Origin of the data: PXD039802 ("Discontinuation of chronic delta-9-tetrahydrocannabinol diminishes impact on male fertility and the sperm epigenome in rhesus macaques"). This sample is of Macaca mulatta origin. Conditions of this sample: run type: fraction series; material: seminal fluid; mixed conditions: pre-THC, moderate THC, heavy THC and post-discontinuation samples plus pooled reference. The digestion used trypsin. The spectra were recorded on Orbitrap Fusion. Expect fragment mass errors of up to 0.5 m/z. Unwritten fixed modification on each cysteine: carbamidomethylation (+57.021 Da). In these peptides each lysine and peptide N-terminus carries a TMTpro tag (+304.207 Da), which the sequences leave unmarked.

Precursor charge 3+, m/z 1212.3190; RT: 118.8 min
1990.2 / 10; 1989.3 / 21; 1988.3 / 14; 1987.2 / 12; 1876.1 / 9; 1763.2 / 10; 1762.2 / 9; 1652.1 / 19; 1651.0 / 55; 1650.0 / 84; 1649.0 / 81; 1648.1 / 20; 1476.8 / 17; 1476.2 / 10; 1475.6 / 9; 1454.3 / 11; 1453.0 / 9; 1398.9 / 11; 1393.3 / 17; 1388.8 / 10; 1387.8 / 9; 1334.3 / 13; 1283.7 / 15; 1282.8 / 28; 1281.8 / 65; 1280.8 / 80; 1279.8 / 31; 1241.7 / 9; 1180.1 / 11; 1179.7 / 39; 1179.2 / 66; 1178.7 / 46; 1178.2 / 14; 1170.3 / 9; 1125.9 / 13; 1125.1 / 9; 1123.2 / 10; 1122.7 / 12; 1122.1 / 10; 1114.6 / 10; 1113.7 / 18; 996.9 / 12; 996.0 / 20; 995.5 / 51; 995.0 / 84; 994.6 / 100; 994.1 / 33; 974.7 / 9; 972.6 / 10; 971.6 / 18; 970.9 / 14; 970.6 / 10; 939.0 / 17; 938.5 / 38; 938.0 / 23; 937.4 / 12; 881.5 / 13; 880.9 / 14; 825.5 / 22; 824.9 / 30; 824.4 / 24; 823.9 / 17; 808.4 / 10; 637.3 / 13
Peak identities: y12+ M+1 = 1650.0 | y15++ = 995.0 | y12+ = 1649.0 | y8+ = 1280.8 | y8+ M+1 = 1281.8 | y14++ = 938.5 | b15++ = 994.1 | y15+ = 1989.3 | y5+ = 971.6 | b12++ = 823.9 | b19++ = 1178.2 | b15+ M+1 = 1988.3 | b9++ = 637.3 | y13++ = 881.5 | b14++ = 937.4 | b15+ = 1987.2 | y24++ = 1476.2 | y15+ M+1 = 1990.2 | y5+ M+1 = 972.6 | y13+ M+1 = 1763.2 | y4+ = 808.4 | y13+ = 1762.2 | y17++ = 1125.1 | y14+ = 1876.1
Sequence: HLEGMSDQAIMELNLPTGIPIVYELN[Deamidated]K, weak; HLEGMSDQAIMELN[Deamidated]LPTGIPIVYELNK, very weak
Localization is not certain.
Neutral mass: 3633.935 Da